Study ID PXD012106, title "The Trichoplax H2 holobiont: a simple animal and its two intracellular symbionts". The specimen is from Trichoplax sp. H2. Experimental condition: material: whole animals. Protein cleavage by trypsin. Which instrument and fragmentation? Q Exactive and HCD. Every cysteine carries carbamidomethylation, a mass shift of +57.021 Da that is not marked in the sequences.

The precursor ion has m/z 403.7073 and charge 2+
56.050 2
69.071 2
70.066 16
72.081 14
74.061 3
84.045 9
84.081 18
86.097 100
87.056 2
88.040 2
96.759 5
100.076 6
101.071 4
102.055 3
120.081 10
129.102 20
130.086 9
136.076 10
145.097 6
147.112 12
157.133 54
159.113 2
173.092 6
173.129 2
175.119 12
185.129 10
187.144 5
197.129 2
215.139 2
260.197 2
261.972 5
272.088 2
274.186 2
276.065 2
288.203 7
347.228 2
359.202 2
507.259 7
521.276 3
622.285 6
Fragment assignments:
* 147.112 = y1
* 260.197 = y2
* 347.228 = y3
* 507.259 = y4
* 622.285 = y5
* 185.129 = b2
* 129.102 = y1-H2O
* 130.086 = y1-NH3
* 157.133 = a2
* 276.065 = DC internal
* 84.081 = imm. K-NH3
* 86.097 = imm. L/I
* 88.040 = imm. D
Candidate: ALDCSLK 99%
Formula: C33H59N9O12S; Mass error: -0.4 ppm; Backbone bonds with an ion: 5 of 6; From protein: Cytochrome b-c1 complex subunit 7 (TRIADDRAFT_63961, B3RYH5); Position in protein: 75-81; Measured neutral mass: 805.400 Da; Residues the ladder does not order: A1-L2